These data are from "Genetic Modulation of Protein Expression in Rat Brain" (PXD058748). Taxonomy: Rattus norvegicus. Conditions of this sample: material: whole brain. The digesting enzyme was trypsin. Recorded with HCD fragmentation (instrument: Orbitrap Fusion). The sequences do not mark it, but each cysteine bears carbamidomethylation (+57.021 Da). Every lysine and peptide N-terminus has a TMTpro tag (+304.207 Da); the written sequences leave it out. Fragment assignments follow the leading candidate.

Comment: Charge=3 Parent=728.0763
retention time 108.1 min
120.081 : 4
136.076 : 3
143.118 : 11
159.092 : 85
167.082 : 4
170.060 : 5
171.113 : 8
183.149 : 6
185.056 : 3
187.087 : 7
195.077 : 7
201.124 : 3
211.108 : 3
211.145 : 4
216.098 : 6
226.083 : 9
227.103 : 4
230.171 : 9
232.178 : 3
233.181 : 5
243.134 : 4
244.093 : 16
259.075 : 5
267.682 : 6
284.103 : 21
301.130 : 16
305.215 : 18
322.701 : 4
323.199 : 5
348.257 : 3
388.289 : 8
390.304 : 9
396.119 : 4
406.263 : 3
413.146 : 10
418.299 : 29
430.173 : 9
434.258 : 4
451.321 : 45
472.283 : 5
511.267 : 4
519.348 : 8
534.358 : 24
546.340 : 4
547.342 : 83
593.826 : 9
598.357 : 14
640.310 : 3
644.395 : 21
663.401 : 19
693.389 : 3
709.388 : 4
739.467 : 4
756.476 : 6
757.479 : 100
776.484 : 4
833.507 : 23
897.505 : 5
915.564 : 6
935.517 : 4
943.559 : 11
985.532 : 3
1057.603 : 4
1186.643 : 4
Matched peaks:
143.118 → internal-GL-CO
159.092 → immonium W
171.113 → internal-GL
183.149 → internal-PI-CO
211.145 → internal-PI
216.098 → internal-NE-CO
226.083 → internal-NE-H2O
227.103 → internal-EP
243.134 → internal-LE
244.093 → internal-NE
301.130 → internal-WN
305.215 → intact tag
390.304 → a_1
418.299 → b_1
430.173 → internal-WNE
451.321 → y_1
511.267 → internal-PIWN
519.348 → a_2
534.358 → y_2-CH4SO
547.342 → b_2
598.357 → y_2
640.310 → internal-PIWNE
644.395 → b_3
663.401 → y_3-CH4SO
709.388 → y_3-H2O
739.467 → b_4-H2O
757.479 → b_4
776.484 → y_4-CH4SO
833.507 → y_5-CH4SO
897.505 → y_5
915.564 → a_5
943.559 → b_5
1057.603 → b_6
1186.643 → b_7
Likeliest peptide: LEPIWNEVGLEM(+15.99)K (0.99)
Formula: C87[13C]14H162N18[15N]4O28S; Calculated monoisotopic mass: 2181.2001 Da; Backbone bonds with an ion: 10 of 12; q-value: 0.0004; Neutral mass: 2181.207 Da; Order taken from the database: G9-E11